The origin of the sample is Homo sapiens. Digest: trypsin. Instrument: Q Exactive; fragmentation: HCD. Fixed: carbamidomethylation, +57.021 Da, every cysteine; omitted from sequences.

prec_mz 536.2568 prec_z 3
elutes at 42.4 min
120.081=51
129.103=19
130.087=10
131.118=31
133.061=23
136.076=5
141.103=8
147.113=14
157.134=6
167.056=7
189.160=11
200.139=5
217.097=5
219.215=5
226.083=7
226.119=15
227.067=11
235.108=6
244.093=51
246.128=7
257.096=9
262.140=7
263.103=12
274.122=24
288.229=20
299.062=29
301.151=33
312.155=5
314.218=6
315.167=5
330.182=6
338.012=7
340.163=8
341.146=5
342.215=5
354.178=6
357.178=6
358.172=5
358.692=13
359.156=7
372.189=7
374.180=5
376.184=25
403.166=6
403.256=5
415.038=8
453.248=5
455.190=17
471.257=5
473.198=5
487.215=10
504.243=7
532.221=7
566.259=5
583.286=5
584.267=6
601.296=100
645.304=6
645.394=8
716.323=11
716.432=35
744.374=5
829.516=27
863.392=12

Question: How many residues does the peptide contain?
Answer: Length: 12 residues.

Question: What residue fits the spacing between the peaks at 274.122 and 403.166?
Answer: Difference 129.044, in line with glutamate (E) (residue mass 129.043).

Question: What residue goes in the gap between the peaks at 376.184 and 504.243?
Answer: Taking the difference yields 128.059, in agreement with glutamine (Q), residue mass 128.059.

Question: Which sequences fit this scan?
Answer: LCEK[GG]VFDPQNDK - confident, 99%

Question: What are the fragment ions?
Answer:
immonium F	120.081
y1-H2O	129.103
y1-NH3	130.087
y1	147.113
int. PQ	226.119
int. FD-CO	235.108
a2	246.128
y2	262.140
int. FD	263.103
b2	274.122
y5++	301.151
int. K[GG]V-CO	314.218
int. PQN	340.163
int. DPQ	341.146
int. K[GG]V	342.215
int. EK[GG]-H2O	354.178
y3-H2O	358.172
y3-NH3	359.156
int. EK[GG]	372.189
y3	376.184
b3	403.166
int. EK[GG]V-H2O	453.248
int. DPQN	455.190
int. EK[GG]V	471.257
y4-NH3	487.215
y4	504.243
int. CEK[GG]	532.221
y5-H2O	583.286
y5-NH3	584.267
y5	601.296
b4	645.304
y6	716.323
b5	744.374
y7	863.392

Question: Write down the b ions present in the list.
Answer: b2, b3, b4 and b5.